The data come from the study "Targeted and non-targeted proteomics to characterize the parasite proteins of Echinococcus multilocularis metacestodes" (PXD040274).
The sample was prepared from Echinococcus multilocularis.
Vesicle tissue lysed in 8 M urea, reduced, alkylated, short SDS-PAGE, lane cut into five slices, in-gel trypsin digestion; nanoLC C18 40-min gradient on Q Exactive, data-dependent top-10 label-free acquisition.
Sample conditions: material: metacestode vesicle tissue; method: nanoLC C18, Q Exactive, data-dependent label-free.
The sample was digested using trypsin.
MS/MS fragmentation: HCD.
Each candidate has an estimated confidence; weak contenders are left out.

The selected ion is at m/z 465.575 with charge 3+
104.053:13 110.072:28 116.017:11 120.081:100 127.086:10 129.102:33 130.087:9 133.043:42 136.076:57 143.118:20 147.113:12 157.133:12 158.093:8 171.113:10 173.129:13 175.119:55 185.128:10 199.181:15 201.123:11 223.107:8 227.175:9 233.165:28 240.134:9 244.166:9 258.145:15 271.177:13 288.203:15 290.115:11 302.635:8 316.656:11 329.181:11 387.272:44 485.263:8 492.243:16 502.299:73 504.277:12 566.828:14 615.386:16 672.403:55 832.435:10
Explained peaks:
175.119: y1 +R
288.203: y2 +L
387.272: y3 +V
502.299: y4 +D
615.386: y5 +L
672.403: y6 +G
832.435: y7 +C[+57.0215]
492.243: b5
158.093: y1-NH3
271.177: y2-NH3
290.115: b3-H2O
223.107: a2
143.118: int GL-CO
157.133: int LA-CO
171.113: int GL
185.128: int LA
240.134: int SGL-H2O
258.145: int SGL
329.181: int SGLA
133.043: Imm-C(cam)
136.076: Imm-Y
Top candidate: YSGLAAC[+57.0215]GLDVLR
How sure: 99%
Mods: carbamidomethylation on C7 | Formula: C60H99N17O19S | Intensity explained: 59% | Cleavages seen: 8 of 12 | Source protein: Mitochondrial substrate solute carrier (A0A068Y893) | Location: 233-245 | Observed mass: 1393.703 Da | Residues whose order the peaks leave open: Y1-A5